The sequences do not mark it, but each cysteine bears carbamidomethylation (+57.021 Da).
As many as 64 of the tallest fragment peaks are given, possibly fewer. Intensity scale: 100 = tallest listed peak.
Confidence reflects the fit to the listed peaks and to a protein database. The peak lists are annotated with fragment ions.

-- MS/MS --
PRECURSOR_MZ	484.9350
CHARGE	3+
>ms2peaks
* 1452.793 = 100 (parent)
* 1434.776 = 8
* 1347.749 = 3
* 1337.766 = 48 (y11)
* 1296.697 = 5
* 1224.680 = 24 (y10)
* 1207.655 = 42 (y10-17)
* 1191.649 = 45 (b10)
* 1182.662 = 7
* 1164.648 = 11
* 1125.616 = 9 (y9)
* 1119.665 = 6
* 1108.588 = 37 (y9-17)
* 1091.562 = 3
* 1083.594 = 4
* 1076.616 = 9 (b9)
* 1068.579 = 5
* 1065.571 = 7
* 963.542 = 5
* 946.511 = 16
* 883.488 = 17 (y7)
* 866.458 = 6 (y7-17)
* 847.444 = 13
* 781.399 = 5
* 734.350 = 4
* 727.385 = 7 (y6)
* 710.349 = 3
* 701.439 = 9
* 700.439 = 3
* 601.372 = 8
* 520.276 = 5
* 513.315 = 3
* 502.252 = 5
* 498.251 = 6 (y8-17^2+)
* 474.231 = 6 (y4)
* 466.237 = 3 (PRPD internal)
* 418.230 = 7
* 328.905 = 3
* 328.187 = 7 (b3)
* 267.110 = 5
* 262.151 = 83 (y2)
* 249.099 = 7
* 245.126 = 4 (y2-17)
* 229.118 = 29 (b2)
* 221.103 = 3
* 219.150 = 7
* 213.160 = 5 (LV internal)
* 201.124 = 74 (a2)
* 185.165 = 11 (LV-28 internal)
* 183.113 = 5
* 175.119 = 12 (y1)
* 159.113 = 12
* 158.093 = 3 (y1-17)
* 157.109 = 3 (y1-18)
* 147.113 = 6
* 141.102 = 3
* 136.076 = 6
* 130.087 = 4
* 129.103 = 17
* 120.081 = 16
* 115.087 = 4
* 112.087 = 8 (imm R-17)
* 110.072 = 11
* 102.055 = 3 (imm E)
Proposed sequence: DLVIERPRPDSR [secure, 99%]
Mods: none | Elemental formula: C61H105N21O20 | Monoisotopic mass: 1451.7845 Da | Precursor error: -0.9 ppm | Matched intensity: 70% | Bonds covered: 9 of 11 | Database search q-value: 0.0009 | From protein: Protein PRRC2C (PRRC2C, Q9Y520) | Neutral mass: 1451.783 Da | Order not shown by the fragments: I4-E5, P7-R8

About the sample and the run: Material from Homo sapiens was analysed. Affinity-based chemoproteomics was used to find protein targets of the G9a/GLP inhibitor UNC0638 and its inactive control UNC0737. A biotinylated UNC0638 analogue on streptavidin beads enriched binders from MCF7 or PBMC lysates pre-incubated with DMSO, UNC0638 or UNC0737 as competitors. Sample details: strain: MCF7; material: whole cell lysate; extract: affinity pull-down on immobilised UNC0965 (biotinylated UNC0638). Digestion of the proteins employed trypsin. Spectra were acquired on Q Exactive. Multiply charged fragments may be listed at their singly charged m/z, since the data were charge-deconvoluted.